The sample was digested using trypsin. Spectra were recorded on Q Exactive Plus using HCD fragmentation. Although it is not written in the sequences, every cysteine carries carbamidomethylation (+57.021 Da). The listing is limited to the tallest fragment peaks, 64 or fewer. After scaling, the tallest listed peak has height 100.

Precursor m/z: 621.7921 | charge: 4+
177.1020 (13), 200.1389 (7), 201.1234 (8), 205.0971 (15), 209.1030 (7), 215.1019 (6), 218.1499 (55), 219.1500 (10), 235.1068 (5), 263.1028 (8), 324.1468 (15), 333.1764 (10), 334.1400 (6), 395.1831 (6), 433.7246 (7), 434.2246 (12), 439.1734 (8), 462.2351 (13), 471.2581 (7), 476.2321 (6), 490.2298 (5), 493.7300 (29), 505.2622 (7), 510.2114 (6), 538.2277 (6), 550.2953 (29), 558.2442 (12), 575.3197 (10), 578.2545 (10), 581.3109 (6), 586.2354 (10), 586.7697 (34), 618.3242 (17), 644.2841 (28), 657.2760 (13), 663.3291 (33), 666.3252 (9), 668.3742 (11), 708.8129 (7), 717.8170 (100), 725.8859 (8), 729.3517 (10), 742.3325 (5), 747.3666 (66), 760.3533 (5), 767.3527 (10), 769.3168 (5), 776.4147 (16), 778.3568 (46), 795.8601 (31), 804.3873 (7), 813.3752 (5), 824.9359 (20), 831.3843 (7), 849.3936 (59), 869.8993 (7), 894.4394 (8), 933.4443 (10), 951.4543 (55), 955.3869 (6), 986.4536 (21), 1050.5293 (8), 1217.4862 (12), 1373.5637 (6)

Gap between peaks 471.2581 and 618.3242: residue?
With a residue mass of 147.0684, phenylalanine (F) matches the gap of 147.0661.

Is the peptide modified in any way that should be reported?
Yes: deamidation on N16.

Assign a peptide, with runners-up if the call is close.
1. GDLKGFEFGVFDWHAN[Deamidated]GTATDAK, 0.99

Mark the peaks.
int GF-28: 177.1020
y2-18: 200.1389
y2-17: 201.1234
int GF: 205.0971
y4-17^2+: 209.1030
y2: 218.1499
int FD-28: 235.1068
int FD: 263.1028
int WH: 324.1468
y3: 333.1764
int GFE: 334.1400
int WHA: 395.1831
y4: 434.2246
int DWH: 439.1734
int KGFE: 462.2351
b5: 471.2581
b9^2+: 476.2321
y10^2+: 493.7300
y5: 505.2622
int DWHA: 510.2114
y11-17^2+: 578.2545
y11^2+: 586.7697
b6: 618.3242
y12^2+: 644.2841
y7: 663.3291
y13-18^2+: 708.8129
y13^2+: 717.8170
b7-18: 729.3517
b7: 747.3666
y8-18: 760.3533
y14^2+: 767.3527
y8: 778.3568
y15^2+: 795.8601
y9-18: 831.3843
y9: 849.3936
b8: 894.4394
b9-18: 933.4443
b9: 951.4543
y10: 986.4536
b10: 1050.5293

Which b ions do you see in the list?
b5, b6, b7, b8, b9 and b10.